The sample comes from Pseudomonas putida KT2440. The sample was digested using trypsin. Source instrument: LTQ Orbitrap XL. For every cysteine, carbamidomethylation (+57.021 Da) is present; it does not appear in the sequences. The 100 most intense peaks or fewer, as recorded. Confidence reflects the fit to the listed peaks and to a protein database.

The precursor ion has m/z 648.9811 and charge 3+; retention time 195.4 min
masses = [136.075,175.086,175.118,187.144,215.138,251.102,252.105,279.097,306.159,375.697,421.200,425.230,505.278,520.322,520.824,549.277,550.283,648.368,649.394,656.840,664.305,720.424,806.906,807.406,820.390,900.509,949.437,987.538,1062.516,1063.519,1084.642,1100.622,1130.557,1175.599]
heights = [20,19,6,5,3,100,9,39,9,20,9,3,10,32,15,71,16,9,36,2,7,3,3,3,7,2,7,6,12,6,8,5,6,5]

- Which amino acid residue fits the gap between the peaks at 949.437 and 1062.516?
  Spacing 113.079 -> leucine or isoleucine (L/I), residue mass 113.084.

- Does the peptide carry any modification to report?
  The answer is no.

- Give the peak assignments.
  136.08 = immonium Y | 175.12 = y1 | 251.10 = a2 | 252.11 = a2 iso1 | 279.10 = b2 | 421.20 = int. PWH | 549.28 = y4 | 550.28 = y4 iso1 | 656.84 = y11(2+) | 664.31 = y5 | 820.39 = y7 | 949.44 = y8 | 1062.52 = y9 | 1063.52 = y9 iso1 | 1175.60 = y10

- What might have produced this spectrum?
  DYAPWHIIEGVDPNYR
Est. probability: 99%

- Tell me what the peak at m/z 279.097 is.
  At m/z 279.097: b2, corresponding to the first 2 residues (DY), charge 1+.

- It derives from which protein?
  Polyphosphate kinase-2-related domain-containing protein (PP_1752, Q88M23), residues 204 to 219.

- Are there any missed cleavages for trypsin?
  Zero missed sites.